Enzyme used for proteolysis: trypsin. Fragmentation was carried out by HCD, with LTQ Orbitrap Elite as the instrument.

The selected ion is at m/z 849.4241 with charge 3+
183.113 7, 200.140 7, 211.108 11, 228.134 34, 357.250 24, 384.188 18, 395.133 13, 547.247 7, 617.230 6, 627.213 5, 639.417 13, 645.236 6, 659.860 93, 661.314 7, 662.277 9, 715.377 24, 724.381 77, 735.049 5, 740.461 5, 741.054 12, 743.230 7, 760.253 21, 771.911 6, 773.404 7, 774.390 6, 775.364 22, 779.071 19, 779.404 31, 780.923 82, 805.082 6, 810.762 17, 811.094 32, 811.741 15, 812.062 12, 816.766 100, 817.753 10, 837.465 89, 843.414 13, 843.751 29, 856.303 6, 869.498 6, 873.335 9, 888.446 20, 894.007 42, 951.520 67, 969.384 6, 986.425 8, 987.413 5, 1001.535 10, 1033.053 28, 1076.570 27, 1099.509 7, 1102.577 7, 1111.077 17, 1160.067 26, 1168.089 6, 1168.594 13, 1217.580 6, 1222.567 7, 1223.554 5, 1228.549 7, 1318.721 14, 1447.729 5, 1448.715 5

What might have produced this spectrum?
* LNS[Phospho]SYDLLIEPQSHETPGKPLK, probability 95%

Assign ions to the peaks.
200.140 a2, 211.108 b2-NH3, 228.134 b2, 357.250 y3, 384.188 b4-H3PO4, 395.133 b3, 547.247 b5-H3PO4, 627.213 b5-H2O, 639.417 y6, 659.860 y12 2+, 662.277 b6-H3PO4, 715.377 y13-H2O 2+, 724.381 y13 2+, 740.461 y7, 743.230 b6-NH3, 760.253 b6, 771.911 y14-H2O 2+, 775.364 b7-H3PO4, 780.923 y14 2+, 816.766 parent-H3PO4 3+, 837.465 y15 2+, 843.414 parent-H2O 3+, 843.751 parent-NH3 3+, 873.335 b7, 888.446 b8-H3PO4, 894.007 y16 2+, 951.520 y17 2+, 986.425 b8, 1001.535 b9-H3PO4, 1033.053 y18 2+, 1076.570 y19 2+, 1099.509 b9, 1111.077 y20-H3PO4 2+, 1160.067 y20 2+, 1228.549 b10, 1318.721 y12

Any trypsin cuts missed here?
The peptide contains none.

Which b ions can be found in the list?
b2, b3, b6, b7, b8, b9 and b10.

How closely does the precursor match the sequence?
The m/z calculates to 849.4228, so the error is +1.5 ppm.

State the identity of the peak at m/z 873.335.
At m/z 873.335: b7, corresponding to the first 7 residues (LNSSYDL), charge 1+.